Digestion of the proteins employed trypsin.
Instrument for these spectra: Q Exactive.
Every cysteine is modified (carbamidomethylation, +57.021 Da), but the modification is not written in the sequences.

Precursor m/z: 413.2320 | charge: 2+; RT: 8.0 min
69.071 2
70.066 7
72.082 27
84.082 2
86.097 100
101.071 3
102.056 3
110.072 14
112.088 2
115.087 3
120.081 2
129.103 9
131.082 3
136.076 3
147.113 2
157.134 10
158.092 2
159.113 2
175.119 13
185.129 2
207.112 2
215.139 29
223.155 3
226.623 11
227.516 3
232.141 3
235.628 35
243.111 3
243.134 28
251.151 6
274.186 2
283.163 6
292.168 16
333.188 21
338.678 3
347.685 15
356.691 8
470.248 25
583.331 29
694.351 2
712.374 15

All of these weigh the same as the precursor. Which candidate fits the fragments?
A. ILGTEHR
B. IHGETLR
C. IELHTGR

Answer: C

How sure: high, 99%
Ions assigned:
86.10: imm(L/I)
102.06: imm(E)
110.07: imm(H)
112.09: imm(R-NH3)
158.09: y1-NH3
175.12: y1
215.14: a2
223.16: int LH-CO
226.62: y4-H2O²⁺
232.14: y2
235.63: y4²⁺
243.13: b2
251.15: int LH
283.16: y5-H2O²⁺
292.17: y5²⁺
333.19: y3
347.69: y6-H2O²⁺
356.69: y6²⁺
470.25: y4
583.33: y5
712.37: y6